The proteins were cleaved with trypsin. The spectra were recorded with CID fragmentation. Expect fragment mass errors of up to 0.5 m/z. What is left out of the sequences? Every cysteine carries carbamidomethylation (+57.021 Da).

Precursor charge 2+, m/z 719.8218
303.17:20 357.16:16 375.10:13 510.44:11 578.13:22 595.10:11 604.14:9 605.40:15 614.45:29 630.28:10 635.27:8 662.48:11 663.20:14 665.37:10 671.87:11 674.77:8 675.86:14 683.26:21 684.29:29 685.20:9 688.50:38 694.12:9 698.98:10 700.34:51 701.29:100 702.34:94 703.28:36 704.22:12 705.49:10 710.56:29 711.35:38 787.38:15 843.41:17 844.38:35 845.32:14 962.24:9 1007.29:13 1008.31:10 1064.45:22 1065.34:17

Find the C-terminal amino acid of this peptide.
Residue: arginine (R).

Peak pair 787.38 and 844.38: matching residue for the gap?
The residue mass of glycine (G) is 57.02, which matches the gap of 57.00.

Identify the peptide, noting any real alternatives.
NPYGYGSPGQDQR
ID confidence: 99%
Also possible: none

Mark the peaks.
303.17 y2, 357.16 b3-H2O, 375.10 b3, 578.13 b5-NH3, 595.10 b5, 614.45 y11^2+, 635.27 b6-NH3, 683.26 y6-NH3, 700.34 y6, 787.38 y7, 844.38 y8, 845.32 y8 isotope, 1007.29 y9, 1008.31 y9 isotope, 1064.45 y10, 1065.34 y10 isotope

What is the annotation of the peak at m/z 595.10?
Assignment for m/z 595.10: b5, i.e. the first 5 residues (NPYGY), charge 1+.

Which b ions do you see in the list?
b3 and b5.

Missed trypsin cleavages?
There are none.